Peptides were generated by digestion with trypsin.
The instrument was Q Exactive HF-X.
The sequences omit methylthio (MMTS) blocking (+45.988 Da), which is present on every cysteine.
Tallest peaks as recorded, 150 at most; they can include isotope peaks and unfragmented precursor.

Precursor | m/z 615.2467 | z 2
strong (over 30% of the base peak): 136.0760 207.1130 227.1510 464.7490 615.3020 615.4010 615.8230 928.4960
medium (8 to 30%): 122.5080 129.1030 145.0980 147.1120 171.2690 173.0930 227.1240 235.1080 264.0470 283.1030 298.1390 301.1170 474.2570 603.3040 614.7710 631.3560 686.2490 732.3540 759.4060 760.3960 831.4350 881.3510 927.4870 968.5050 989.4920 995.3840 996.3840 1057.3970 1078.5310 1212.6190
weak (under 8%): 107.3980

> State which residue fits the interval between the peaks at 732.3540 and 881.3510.
With a residue mass of 148.9969, cysteine (C) with methylthio (MMTS) blocking matches the gap of 148.9970.

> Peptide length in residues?
The peptide has 10 residues.

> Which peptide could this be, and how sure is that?
AYNCEEPTEK
Conf.: 99%

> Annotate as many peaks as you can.
y1-H2O 129.1030 | Y immonium 136.0760 | y1 147.1120 | a2 207.1130 | b2 235.1080 | y4 474.2570 | y5 603.3040 | y6 732.3540 | y7 881.3510 | y8 995.3840 | y8 13C 996.3840